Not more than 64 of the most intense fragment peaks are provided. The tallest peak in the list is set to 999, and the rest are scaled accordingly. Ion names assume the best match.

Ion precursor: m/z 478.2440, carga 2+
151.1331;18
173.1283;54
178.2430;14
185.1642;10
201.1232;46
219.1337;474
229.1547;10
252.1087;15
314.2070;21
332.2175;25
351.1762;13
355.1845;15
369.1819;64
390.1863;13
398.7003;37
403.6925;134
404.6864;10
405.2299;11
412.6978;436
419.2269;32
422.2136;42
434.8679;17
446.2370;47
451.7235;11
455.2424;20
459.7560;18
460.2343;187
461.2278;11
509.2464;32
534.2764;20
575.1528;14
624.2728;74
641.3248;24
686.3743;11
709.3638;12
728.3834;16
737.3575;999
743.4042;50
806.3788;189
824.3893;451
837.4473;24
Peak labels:
y2 +SL	219.13
y3 +I	332.22
y5 +SD	534.28
b2 +NH	252.11
b3 +V	351.18
b4 +A	422.21
b5 +S	509.25
b6 +D	624.27
b7 +I	737.36
b7^2+	369.18
b8 +S	824.39
b8^2+	412.70
y2-H2O	201.12
y3-H2O	314.21
y7-H2O	686.37
b8-H2O	806.38
b8-H2O^2+	403.69
a7	709.36
First choice: NHVASDISL
Probability correct: 99%
Close rivals: n/a
Protein: Protein sel-1 homolog 1 (SEL1L, Q9UBV2); Species: Homo sapiens; Neutral mass: 954.473 Da; Stretches of unproven order: N1-H2

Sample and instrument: This sample is of Homo sapiens origin. The sample: material: CD34-enriched hematopoietic progenitor cells from mobilized blood; clinical group: benign (no hematological malignancy); extract: HLA class I peptides (W6/32 immunoaffinity); method: nano-LC-MS/MS, Orbitrap Fusion Lumos, CID, positive. The spectra come from peptides that were not subjected to protease digestion. Tandem mass spectra were obtained by CID.